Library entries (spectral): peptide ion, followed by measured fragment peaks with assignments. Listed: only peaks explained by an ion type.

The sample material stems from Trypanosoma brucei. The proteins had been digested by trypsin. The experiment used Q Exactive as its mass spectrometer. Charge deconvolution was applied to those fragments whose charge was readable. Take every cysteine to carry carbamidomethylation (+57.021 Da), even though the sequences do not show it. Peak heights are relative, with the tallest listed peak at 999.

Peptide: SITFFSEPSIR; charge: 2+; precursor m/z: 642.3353
102.056 [50] = E immonium
120.081 [551] = F immonium
173.129 [839] = a2
175.119 [212] = y1
201.124 [421] = b2
215.139 [41] = internal IT
221.129 [405] = internal TF-CO
249.124 [391] = internal TF
284.161 [275] = b3-H2O
302.171 [190] = b3
431.230 [95] = b4-H2O
455.263 [78] = y4-NH3
472.288 [503] = y4
601.332 [82] = y5
688.363 [653] = y6
835.431 [999] = y7
982.500 [276] = y8
1083.549 [532] = y9
Certainty: 0.99

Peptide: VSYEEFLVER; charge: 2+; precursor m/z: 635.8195
102.055 [40] = E immonium
120.081 [156] = F immonium
136.076 [999] = Y immonium
158.092 [32] = y1-NH3
159.113 [271] = a2
169.097 [24] = b2-H2O
175.119 [271] = y1
185.165 [41] = internal LV-CO
187.108 [199] = b2
213.160 [24] = internal LV
223.108 [227] = internal SY-CO
251.103 [100] = internal SY
259.092 [55] = internal EE
261.160 [24] = internal FL
265.119 [228] = internal YE-CO
287.135 [32] = y2-NH3
293.114 [196] = internal YE
304.162 [128] = y2
332.160 [123] = b3-H2O
380.146 [48] = internal SYE
386.206 [24] = y3-NH3
403.231 [221] = y3
422.156 [69] = internal YEE
509.188 [30] = internal SYEE
516.315 [256] = y4
663.384 [545] = y5
774.413 [100] = y6-H2O
792.427 [835] = y6
903.460 [136] = y7-H2O
921.469 [747] = y7
1084.533 [615] = y8
1153.554 [74] = y9-H2O
1171.566 [537] = y9
Certainty: 0.99

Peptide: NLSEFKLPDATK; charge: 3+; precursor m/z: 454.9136
102.056 [208] = E immonium
120.081 [639] = F immonium
129.103 [801] = y1-H2O
130.087 [188] = y1-NH3
147.113 [301] = y1
200.140 [609] = a2
228.134 [83] = b2
248.161 [104] = y2
284.124 [70] = internal PDA
319.198 [169] = y3
434.226 [97] = y4
514.264 [999] = b9-NH3++
531.278 [969] = y5
644.361 [269] = y6
772.456 [136] = y7
919.528 [226] = y8
1135.600 [361] = y10
Certainty: 0.99